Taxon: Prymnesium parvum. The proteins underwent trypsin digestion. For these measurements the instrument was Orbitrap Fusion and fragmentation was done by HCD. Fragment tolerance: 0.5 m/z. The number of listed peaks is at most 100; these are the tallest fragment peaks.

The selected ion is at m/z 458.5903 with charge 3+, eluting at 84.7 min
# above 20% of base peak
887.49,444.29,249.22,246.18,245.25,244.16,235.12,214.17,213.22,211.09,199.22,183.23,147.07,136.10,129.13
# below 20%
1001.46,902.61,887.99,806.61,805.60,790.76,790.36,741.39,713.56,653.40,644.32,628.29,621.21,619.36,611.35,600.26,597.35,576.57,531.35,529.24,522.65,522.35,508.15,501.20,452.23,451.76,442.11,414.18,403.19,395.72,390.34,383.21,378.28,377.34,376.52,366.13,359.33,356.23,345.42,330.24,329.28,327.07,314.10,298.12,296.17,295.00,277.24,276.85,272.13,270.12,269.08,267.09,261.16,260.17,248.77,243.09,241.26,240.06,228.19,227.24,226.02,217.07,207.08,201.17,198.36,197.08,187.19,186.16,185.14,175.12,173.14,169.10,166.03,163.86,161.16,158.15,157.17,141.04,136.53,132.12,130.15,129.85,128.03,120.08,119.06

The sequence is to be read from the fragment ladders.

The precursor m/z of 458.5903 at charge 3+ translates to a neutral mass of 1372.749 Da.

From the C-terminus, the y series, with water plus one proton (19.018) as its origin:
y1 147.07: +128.05 = K/Q
y2 260.17: +113.10 = L/I
y3 359.33: +99.16 = V
y4 522.35: +163.02 = Y
y5 653.40: +131.05 = M
y6 790.36: +136.96 = H
y7 887.49: +97.13 = P
Step from the last y ion to MH+: 486.27 = a stretch that the mass alone does not identify

Sequence with mass gaps: [486.27 Da]PHMYVL(K/Q). Read L as L or I.

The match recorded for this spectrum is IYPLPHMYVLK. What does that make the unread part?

Gap 486.27 -> IYPL (486.284)
Peptide mass: 1372.758 Da (calculated).

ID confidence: very strong
Fragment matches: 129.13 (y1-H2O), 136.10 (immonium Y), 147.07 (y1), 249.22 (a2), 260.17 (y2), 277.24 (b2), 359.33 (y3), 395.72 (y6^2+), 444.29 (y7^2+), 522.35 (y4), 653.40 (y5), 790.36 (y6), 887.49 (y7)